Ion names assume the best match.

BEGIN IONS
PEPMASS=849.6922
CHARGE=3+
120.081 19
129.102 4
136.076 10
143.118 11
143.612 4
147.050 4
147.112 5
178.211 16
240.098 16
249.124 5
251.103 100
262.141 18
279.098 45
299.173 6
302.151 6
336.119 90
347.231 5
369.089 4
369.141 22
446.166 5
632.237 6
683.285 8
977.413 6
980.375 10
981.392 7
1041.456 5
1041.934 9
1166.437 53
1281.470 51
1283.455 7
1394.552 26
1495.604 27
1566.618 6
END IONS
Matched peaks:
147.112 y1 +K
262.141 y2 +D
683.285 y5 +EYE
980.375 y7 +C[Carbamidomethyl]H
1166.437 y9 +GE
1281.470 y10 +D
1394.552 y11 +L
1495.604 y12 +T
1566.618 y13 +A
279.098 b2 +DY
336.119 b3 +G
129.102 y1-18
632.237 y10-18^2+
251.103 a2
299.173 internal GLQ
120.081 imm F
136.076 imm Y
Best match: DYGLQQEFATLDGEC[Carbamidomethyl]HEYEDK, probability 99%
Mods: carbamidomethylation on C15 | Theoretical neutral mass: 2546.0544 Da | Error: +0.2 ppm | Explained intensity: 79% | Bonds covered: 11 of 20 | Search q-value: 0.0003 | Source protein: Glucosidase 2 subunit beta (LOC113496754, A0A7E5VUD8) | Protein positions: 399-419 | Organism: Trichoplusia ni | Neutral mass: 2546.055 Da | Stretches of unproven order: D1-Y2, L4-F8, G13-E14, C15-H16, E17-E19

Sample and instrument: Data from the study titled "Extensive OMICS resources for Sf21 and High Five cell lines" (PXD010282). The study's record names Spodoptera frugiperda and Trichoplusia ni. The sample: strain: High Five; material: cells; extract: tryptic peptides, high pH reversed-phase prefractionated; method: MaxQuant Andromeda peak list, HCD FTMS. The digest was prepared with trypsin. Fragment m/z values are singly charged equivalents where a charge could be assigned, and as recorded otherwise.